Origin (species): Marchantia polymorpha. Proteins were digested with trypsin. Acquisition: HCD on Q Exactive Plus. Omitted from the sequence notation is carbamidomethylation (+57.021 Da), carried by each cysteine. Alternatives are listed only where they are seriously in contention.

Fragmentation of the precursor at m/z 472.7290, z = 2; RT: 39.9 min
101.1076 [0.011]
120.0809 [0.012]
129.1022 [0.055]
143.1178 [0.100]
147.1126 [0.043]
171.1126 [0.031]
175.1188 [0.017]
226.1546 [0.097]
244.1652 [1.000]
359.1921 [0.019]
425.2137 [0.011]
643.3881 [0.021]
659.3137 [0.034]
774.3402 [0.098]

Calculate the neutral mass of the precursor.
It is 943.443 Da, since (m/z − 1.00728) × 2 gives that value.

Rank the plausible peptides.
AVDSFYSR
ID confidence: 0.99

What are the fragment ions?
120.0809 -> immonium F, 143.1178 -> a(2), 171.1126 -> b(2), 175.1188 -> y(1), 425.2137 -> y(3), 659.3137 -> y(5), 774.3402 -> y(6)